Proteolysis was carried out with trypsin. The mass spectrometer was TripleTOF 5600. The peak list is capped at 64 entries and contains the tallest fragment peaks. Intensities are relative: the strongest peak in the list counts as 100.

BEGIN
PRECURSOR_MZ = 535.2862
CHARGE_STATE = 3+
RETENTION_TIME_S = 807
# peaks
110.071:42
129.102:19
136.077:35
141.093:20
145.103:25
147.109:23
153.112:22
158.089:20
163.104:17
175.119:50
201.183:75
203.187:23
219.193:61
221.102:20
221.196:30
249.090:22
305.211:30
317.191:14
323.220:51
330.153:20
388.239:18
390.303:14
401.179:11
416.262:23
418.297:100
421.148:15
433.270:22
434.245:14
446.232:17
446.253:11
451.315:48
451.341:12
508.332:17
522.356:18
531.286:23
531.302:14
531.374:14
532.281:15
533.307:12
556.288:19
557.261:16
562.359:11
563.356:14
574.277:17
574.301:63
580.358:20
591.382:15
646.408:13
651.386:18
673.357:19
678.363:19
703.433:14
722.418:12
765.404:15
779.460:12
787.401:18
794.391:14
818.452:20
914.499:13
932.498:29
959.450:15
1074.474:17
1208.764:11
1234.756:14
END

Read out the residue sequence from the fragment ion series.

A neutral mass of 1602.837 Da follows from the precursor at m/z 535.2862 with charge 3+.

y fragments, read from the C-terminus, starting with one water and one proton (19.018):
y1 175.119: +156.101 = R
y3 317.191: +142.072 = tentatively A + A
y4 446.232: +129.041 = E
y5 574.301: +128.069 = Q
y6 673.357: +99.056 = V
y7 787.401: +114.044 = N
y9 959.450: +172.049 = a gap (could be D + G, in either order)
Step from the final y ion to the whole peptide (MH+): 644.39 = residues not identified by this step

b ions: N-terminus first, starting mass one proton (1.007):
b1 418.297: +417.290 = L/I with the terminal +304.21
b2 531.374: +113.077 = L/I

The complement of y 959.450 lies 114.03 from b 531.374: N

Sequence with mass gaps: (itraq8)-LLN<172.049>NVQE<142.072>R. Each L may be isoleucine.

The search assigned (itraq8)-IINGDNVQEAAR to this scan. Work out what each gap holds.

GD accounts for the 172.049 gap (calc. 172.048).
AA accounts for the 142.072 gap (calc. 142.074).
Its calculated mass is 1602.863 Da, and the precursor gives 1602.837.

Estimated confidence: 99%
Peaks accounted for: 158.089 (y1-NH3); 175.119 (y1); 305.211 (intact tag); 317.191 (y3); 390.303 (a1); 418.297 (b1); 446.232 (y4); 531.374 (b2); 556.288 (y5-H2O); 557.261 (y5-NH3); 574.301 (y5); 673.357 (y6); 787.401 (y7); 914.499 (b6-NH3); 959.450 (y9)